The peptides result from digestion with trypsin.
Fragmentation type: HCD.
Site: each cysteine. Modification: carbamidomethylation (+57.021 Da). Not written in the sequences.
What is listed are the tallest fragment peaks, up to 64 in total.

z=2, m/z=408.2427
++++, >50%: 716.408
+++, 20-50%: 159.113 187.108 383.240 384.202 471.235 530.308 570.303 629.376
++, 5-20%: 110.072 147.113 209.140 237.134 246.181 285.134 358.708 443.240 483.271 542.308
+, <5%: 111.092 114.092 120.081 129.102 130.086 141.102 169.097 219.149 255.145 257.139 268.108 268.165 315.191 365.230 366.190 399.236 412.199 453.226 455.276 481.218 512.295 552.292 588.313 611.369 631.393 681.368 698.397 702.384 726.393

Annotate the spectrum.
110.072 -> immonium H, 120.081 -> immonium F, 129.102 -> y1-H2O+, 130.086 -> y1-NH3+, 147.113 -> y1+, 159.113 -> a2+, 169.097 -> b2-H2O+, 187.108 -> b2+, 209.140 -> int(HV-CO), 237.134 -> int(HV), 246.181 -> y2+, 257.139 -> int(FH-CO), 268.165 -> b3-H2O+, 285.134 -> int(FH), 315.191 -> y5++, 358.708 -> y6++, 365.230 -> y3-H2O+, 383.240 -> y3+, 384.202 -> int(VFH), 399.236 -> prec-H2O++, 471.235 -> int(SVFH), 483.271 -> int(VFHV), 512.295 -> y4-H2O+, 530.308 -> y4+, 542.308 -> a5+, 552.292 -> b5-H2O+, 570.303 -> b5+, 629.376 -> y5+, 698.397 -> y6-H2O+, 716.408 -> y6+

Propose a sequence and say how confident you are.
- VSVFHVK | confident, 99%